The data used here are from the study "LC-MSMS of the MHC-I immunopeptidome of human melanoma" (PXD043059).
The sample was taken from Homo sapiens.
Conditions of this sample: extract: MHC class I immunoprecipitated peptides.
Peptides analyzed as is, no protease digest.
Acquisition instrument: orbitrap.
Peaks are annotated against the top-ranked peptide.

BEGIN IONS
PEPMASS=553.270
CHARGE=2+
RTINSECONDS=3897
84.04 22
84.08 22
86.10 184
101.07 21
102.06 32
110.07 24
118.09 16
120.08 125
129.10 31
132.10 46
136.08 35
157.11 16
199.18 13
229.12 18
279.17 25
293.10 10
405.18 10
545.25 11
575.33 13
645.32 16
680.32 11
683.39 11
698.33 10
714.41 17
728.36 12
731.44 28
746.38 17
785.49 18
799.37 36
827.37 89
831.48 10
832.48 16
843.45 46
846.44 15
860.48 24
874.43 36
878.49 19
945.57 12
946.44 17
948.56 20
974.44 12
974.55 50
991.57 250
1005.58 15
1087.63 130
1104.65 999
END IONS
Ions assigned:
132.10,y1
279.17,y2
698.33,b6
827.37,b7
974.44,b8
680.32,b6-H2O
405.18,b7-H2O++
799.37,a7
946.44,a8
86.10,immonium L/I
102.06,immonium E
120.08,immonium F
136.08,immonium Y
Call: RYYGGTEFI (highly likely, 90%)
Formula: C52H72N12O15 | Matched intensity: 24% | Cleavages seen: 3 of 8 | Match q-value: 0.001 | From protein: Serine hydroxymethyltransferase, cytosolic (SHMT1, P34896) | Taxon: Homo sapiens | Residues the ladder does not order: R1-T6